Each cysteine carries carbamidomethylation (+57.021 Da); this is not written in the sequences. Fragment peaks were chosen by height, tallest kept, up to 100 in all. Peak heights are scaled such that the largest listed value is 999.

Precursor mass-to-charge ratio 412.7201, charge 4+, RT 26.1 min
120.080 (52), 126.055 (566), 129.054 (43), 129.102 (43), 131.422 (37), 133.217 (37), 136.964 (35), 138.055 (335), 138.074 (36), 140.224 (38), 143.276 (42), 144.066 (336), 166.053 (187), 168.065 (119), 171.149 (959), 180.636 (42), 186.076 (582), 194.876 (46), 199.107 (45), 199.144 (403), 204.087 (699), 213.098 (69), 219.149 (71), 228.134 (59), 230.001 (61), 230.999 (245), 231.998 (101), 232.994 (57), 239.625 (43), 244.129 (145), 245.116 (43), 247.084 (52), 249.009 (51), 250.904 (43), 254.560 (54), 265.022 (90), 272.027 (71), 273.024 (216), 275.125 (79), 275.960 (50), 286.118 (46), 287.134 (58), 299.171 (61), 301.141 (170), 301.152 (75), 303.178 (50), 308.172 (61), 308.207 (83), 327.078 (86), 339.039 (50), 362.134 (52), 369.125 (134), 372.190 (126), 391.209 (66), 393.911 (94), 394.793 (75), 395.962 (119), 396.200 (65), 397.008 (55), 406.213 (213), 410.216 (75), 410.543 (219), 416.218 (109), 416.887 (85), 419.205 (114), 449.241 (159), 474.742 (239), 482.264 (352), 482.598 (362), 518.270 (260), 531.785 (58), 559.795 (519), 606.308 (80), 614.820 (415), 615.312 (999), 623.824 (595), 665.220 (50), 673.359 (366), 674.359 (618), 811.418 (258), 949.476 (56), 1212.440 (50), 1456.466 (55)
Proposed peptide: VVQGLHHGVS[+203.0794]QAGR
Match confidence: probable
Not ruled out: none close
Chemical formula: C69H114N24O23 | Monoisotopic mass: 1646.8489 Da | Error: +1.5 ppm | Intensity explained: 68% | Bonds covered: 8 of 13 | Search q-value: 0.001 | Protein match: Suprabasin (SBSN, Q6UWP8) | Position in protein: 404-417 | Organism: Homo sapiens | Neutral mass: 1646.851 Da | Residues the ladder does not order: G4-L5, G8-V9, S10-Q11, A12-R14
Labelled peaks: 138.055 [ox HexNAc fragment]; 144.066 [ox HexNAc fragment]; 168.065 [ox HexNAc-2H2O]; 171.149 [a2]; 186.076 [ox HexNAc-H2O]; 199.144 [b2]; 204.087 [ox HexNAc]; 228.134 [int. VQ]; 244.129 [int. GVS]; 275.125 [int. HH]; 287.134 [int. SQA]; 299.171 [int. QGL]; 303.178 [y3]; 308.172 [int. GLH]; 372.190 [int. GVSQ]; 406.213 [y8++]; 416.218 [y12+++]; 449.241 [y13+++]; 474.742 [y9++]; 482.264 [Y0+++]; 482.598 [Y0+++ isotope]; 518.270 [y5]; 559.795 [y11++]; 614.820 [y12-H2O++]; 615.312 [y12-NH3++]; 623.824 [y12++]; 673.359 [y13++]; 674.359 [y7]; 811.418 [y8]

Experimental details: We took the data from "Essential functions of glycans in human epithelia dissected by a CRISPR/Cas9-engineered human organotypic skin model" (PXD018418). Taxon: Homo sapiens. Recorded for this sample: run type: fraction series; strain: N/TERT-1 keratinocytes; material: cells; medium: Keratinocyte Serum-free Medium; extract: Jacalin LWAC O-GalNAc glycopeptide enrichment after neuraminidase; fraction: high pH fraction 3. Proteolysis: trypsin. Measurements were performed with Orbitrap Fusion Lumos as the instrument.